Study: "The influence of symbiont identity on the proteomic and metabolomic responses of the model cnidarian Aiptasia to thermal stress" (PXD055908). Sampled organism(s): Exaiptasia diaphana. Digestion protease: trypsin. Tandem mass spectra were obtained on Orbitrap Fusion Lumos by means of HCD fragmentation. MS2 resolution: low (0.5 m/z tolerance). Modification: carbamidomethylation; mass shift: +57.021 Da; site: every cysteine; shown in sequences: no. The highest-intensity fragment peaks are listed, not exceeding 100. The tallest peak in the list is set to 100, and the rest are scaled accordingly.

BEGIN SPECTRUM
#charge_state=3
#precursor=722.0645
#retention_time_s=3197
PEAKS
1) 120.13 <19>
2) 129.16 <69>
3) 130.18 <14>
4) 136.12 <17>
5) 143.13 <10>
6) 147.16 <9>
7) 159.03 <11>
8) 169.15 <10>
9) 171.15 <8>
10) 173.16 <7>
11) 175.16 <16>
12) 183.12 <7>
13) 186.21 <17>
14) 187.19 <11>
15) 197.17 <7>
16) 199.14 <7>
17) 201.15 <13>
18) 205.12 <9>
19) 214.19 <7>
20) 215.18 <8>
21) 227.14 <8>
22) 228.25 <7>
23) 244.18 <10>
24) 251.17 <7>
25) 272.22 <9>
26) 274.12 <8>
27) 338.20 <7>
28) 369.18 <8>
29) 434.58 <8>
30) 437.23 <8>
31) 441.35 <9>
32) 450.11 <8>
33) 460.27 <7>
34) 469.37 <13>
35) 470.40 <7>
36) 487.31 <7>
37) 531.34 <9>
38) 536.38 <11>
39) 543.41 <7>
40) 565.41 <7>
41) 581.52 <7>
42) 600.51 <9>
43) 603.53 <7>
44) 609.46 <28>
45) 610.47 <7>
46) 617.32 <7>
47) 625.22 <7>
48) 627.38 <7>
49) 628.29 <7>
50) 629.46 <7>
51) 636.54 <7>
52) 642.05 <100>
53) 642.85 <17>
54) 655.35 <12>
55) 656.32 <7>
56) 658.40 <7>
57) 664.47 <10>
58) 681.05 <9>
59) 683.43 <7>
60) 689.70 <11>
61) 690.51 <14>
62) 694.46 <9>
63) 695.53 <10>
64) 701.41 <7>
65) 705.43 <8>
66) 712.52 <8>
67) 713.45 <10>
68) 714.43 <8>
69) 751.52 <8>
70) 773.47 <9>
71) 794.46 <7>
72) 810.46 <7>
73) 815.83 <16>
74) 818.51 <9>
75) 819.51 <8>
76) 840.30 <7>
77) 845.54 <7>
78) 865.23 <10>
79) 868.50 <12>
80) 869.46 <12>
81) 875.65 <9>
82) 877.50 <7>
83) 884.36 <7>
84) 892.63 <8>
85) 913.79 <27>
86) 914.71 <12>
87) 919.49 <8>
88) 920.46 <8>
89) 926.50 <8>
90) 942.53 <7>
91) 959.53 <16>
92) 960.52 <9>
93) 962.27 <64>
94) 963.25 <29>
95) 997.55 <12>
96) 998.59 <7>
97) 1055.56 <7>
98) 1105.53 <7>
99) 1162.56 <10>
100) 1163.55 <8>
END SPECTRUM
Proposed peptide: IKPPVKEDFIEGFKVFDR (99%)
Modifications: none; Chemical formula: C103H158N24O27; Theoretical neutral mass: 2163.1728 Da; Share of listed intensity explained: 31%; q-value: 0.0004; Organism: Exaiptasia diaphana; Residues the ladder does not order: I1-K2, K6-I10, G12-F13, F16-D17
Peak identities: F immonium at 120.13; y1 at 175.16; a2 at 214.19; y2-H2O at 272.22; y3 at 437.23; y4 at 536.38; y15³⁺ at 609.46; y16³⁺ at 642.05; y5 at 664.47; y6-NH3 at 794.46; y13²⁺ at 815.83; y14²⁺ at 865.23; y7 at 868.50; y15²⁺ at 913.79; y16²⁺ at 962.27; y8 at 997.55; y8 iso1 at 998.59